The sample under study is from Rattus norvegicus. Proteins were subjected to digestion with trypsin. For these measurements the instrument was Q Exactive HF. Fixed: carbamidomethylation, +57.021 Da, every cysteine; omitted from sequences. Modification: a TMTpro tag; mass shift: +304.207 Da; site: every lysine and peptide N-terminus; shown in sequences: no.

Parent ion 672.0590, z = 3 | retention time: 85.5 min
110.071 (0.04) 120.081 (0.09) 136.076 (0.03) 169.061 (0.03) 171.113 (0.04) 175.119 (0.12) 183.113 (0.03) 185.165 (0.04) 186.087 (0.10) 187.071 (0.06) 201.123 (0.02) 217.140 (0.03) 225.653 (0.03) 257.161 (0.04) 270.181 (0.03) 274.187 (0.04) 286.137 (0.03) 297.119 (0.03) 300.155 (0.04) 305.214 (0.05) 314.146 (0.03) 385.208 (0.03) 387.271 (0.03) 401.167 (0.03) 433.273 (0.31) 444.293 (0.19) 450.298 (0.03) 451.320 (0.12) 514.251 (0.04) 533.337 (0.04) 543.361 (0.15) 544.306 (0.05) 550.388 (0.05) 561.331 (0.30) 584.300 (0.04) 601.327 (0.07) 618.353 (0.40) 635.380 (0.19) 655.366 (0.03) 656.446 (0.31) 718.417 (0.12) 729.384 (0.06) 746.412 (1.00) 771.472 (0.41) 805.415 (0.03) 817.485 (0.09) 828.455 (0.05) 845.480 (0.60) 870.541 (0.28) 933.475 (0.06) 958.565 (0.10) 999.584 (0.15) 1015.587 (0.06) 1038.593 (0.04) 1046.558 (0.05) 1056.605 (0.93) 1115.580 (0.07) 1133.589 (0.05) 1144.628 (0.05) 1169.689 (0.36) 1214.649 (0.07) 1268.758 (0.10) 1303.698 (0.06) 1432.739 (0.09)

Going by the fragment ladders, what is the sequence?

Precursor m/z = 672.0590, charge = 3+, neutral mass = 2013.155 Da.

y ions, from the C-terminus, starting at water plus a proton (19.018):
y1 175.119: +156.101 = R
y2 274.187: +99.068 = V
y3 387.271: +113.084 = L/I
y4 444.293: +57.022 = G
y5 543.361: +99.068 = V
y6 656.446: +113.085 = L/I
y7 771.472: +115.026 = D
y8 870.541: +99.069 = V
y9 999.584: +129.043 = E
y10 1056.605: +57.021 = G
y11 1169.689: +113.084 = L/I
y12 1268.758: +99.069 = V
Gap from the last y ion to MH+: 745.40 = a gap, not read here

b-ion series, N-terminus onward, starting at 1.007 (a proton):
b1 433.273: +432.266 = Q with the terminal +304.21
b2 561.331: +128.058 = Q
b3 618.353: +57.022 = G
b4 746.412: +128.059 = Q
b5 845.480: +99.068 = V
b6 958.565: +113.085 = L/I
b7 1015.587: +57.022 = G
b8 1144.628: +129.041 = E

Peptide match QQGQVLGEVDLVGIVR; calc. mass 2013.154 Da. Note that the steps do not separate L from I.

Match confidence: firm
Peak assignments:
* 175.119 = y1+
* 274.187 = y2+
* 387.271 = y3+
* 444.293 = y4+
* 543.361 = y5+
* 656.446 = y6+
* 771.472 = y7+
* 870.541 = y8+
* 999.584 = y9+
* 1056.605 = y10+
* 1169.689 = y11+
* 1268.758 = y12+
* 433.273 = b1+
* 561.331 = b2+
* 618.353 = b3+
* 746.412 = b4+
* 845.480 = b5+
* 958.565 = b6+
* 1015.587 = b7+
* 1144.628 = b8+
* 257.161 = y2-NH3+
* 1038.593 = y10-H2O+
* 718.417 = y14-H2O++
* 544.306 = b2-NH3+
* 601.327 = b3-NH3+
* 729.384 = b4-NH3+
* 828.455 = b5-NH3+
* 533.337 = a2+
* 817.485 = a5+
* 169.061 = internal GE-H2O
* 171.113 = internal LG
* 186.087 = internal QG
* 187.071 = internal GE
* 270.181 = internal VLG
* 286.137 = internal GEV
* 300.155 = internal LGE
* 314.146 = internal QGQ
* 385.208 = internal DLVG
* 401.167 = internal GEVD
* 305.214 = intact tag